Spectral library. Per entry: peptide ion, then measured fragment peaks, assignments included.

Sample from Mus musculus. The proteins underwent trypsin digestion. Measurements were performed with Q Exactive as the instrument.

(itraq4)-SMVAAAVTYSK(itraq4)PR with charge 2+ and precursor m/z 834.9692
1524.831: 48
1437.798: 16 "y12"
1306.759: 28 "y11"
1207.692: 88 "y10"
1190.672: 8 "y10-17"
1136.655: 66 "y9"
1119.627: 9 "y9-17"
1065.617: 54 "y8"
994.580: 32 "y7"
895.513: 44 "y6"
794.465: 18 "y5"
758.414: 9
716.407: 19
675.363: 20 "b6"
631.402: 11 "y4"
624.348: 12 "internal TYSK(itraq4)"
604.324: 37 "b5"
551.295: 18
533.287: 79 "b4"
523.301: 13 "internal YSK(itraq4)"
503.295: 9
466.242: 9
462.250: 82 "b3"
434.255: 52 "a3"
432.257: 9
406.242: 10
388.231: 26
363.182: 100 "b2"
360.237: 11 "internal SK(itraq4)"
345.171: 9 "b2-18"
335.187: 26 "a2"
301.198: 9
291.215: 44
272.172: 20 "y2"
232.141: 72 "b1"
228.183: 19
204.146: 21 "a1"
175.119: 17 "y1"
145.108: 44 "tag ion"
110.071: 29
How sure: 99%

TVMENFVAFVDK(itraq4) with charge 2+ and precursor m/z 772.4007
969.552: 10 "y7"
822.485: 27 "y6"
723.416: 59 "y5"
663.332: 8 "y10-18^2"
652.379: 38 "y4"
584.288: 11
571.357: 14
570.355: 8
528.326: 39
505.310: 31 "y3"
501.217: 10
458.273: 19
457.272: 13
414.282: 12
406.242: 43 "y2"
386.288: 11
375.133: 20 "internal MEN"
361.186: 9 "internal NFV"
354.148: 39
326.153: 8
318.181: 10 "internal FVA"
291.215: 100 "y1"
272.171: 11
262.118: 11 "internal NF"
261.090: 21 "internal ME"
255.145: 61
244.093: 11 "internal EN"
234.123: 10 "internal NF-28"
233.095: 8 "internal ME-28"
229.100: 14
201.123: 45 "b2"
195.087: 9
175.119: 14
173.128: 77 "a2"
159.092: 40
145.108: 19 "tag ion"
130.065: 14
120.081: 15 "Imm-F"
110.071: 49
104.053: 9 "Imm-M"
How sure: 99%

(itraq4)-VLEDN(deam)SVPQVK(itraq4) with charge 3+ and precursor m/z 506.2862
868.462: 5
867.432: 3
866.524: 2
803.391: 7 "b6"
797.432: 2
785.381: 12 "b6-18"
775.396: 3 "a6"
716.359: 7 "b5"
670.354: 2
618.357: 2
615.395: 19 "y4"
601.332: 16 "b4"
518.342: 7 "y3"
501.315: 13 "y3-17"
500.334: 4 "y3-18"
489.279: 100
488.295: 53
486.305: 7 "b3"
471.267: 4
470.286: 3
404.299: 2
390.283: 23 "y2"
378.247: 12
360.238: 2
357.262: 4 "b2"
308.201: 14 "y4^2"
301.199: 2
299.688: 6 "y4-17^2"
291.215: 52 "y1"
244.177: 7 "b1"
228.182: 4
226.119: 10 "internal PQ"
216.182: 3 "a1"
198.124: 3 "internal PQ-28"
175.119: 6
163.119: 2
145.108: 13 "tag ion"
136.076: 5
120.081: 5
110.071: 7
How sure: 99%

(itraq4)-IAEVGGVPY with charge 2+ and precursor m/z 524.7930
742.460: 7
717.374: 7
671.385: 47 "b6"
661.407: 19
660.404: 9
614.363: 25 "b5"
601.333: 15
596.371: 8
595.367: 7
557.341: 19 "b4"
501.280: 8
486.306: 7
458.273: 40 "b3"
457.291: 7
451.246: 15
430.278: 7 "a3"
401.287: 8
362.252: 8
329.230: 8 "b2"
291.215: 47
288.203: 12
279.134: 100 "y2"
270.108: 16
263.138: 9
263.085: 8
258.193: 13 "b1"
234.153: 9
228.052: 7
183.076: 7
175.119: 30
171.121: 15
163.117: 10
159.092: 16
145.109: 23 "tag ion"
136.076: 23 "Imm-Y"
133.043: 11
130.065: 7
120.081: 26
110.071: 22
102.055: 11 "Imm-E"
How sure: 99%

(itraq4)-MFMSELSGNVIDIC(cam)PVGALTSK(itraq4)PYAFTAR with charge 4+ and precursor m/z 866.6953
1722.962: 17 "y15"
1526.847: 26 "y13"
1426.679: 21
1297.637: 27
1285.703: 26 "y10"
1184.653: 22 "y9"
1141.512: 38 "b9"
1009.461: 16 "b8-18"
942.003: 23 "y16^2"
888.507: 53
883.418: 55 "b6"
861.987: 58 "y15^2"
825.426: 75 "y7"
770.333: 100 "b5"
763.926: 29 "y13^2"
752.323: 34 "b5-18"
713.844: 39
658.401: 30
649.322: 67
641.290: 23 "b4"
623.280: 22 "b4-18"
620.795: 16
554.259: 40 "b3"
444.756: 53
429.294: 29
423.218: 28 "b2"
370.257: 26 "internal K(itraq4)P"
357.159: 25 "internal C(cam)PV"
325.187: 22 "internal PVGA"
276.150: 16 "b1"
254.150: 16 "internal PVG"
229.118: 18 "internal ID"
228.182: 18
201.123: 21 "internal LS"
197.128: 16 "internal PV"
175.119: 30 "y1"
169.134: 27 "internal PV-28"
145.108: 24 "tag ion"
136.076: 20 "Imm-Y"
133.043: 24 "Imm-C(cam)"
How sure: 99%

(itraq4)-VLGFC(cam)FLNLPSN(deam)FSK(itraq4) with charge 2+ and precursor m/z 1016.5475
1570.542: 5
1337.069: 5
1267.841: 6
1095.585: 6 "b8"
981.536: 7 "b7"
937.510: 9 "y7"
868.451: 13 "b6"
856.507: 10
840.453: 10 "a6"
824.425: 45 "y6"
806.421: 7 "y6-18"
777.442: 11
727.377: 12 "y5"
721.382: 21 "b5"
693.386: 14 "a5"
640.342: 33 "y4"
630.375: 24
594.336: 6
561.352: 26 "b4"
543.326: 10
533.356: 20 "a4"
525.315: 100 "y3"
514.285: 5
421.190: 10 "internal C(cam)FL"
414.284: 37 "b3"
378.246: 48 "y2"
357.262: 16 "b2"
329.231: 5
308.106: 12 "internal FC(cam)"
291.214: 34 "y1"
280.111: 7 "internal FC(cam)-28"
258.191: 5
244.178: 35 "b1"
228.134: 8 "internal LN"
216.182: 24 "a1"
178.211: 6
175.119: 7
145.108: 47 "tag ion"
120.081: 15 "Imm-F"
110.071: 6
How sure: 99%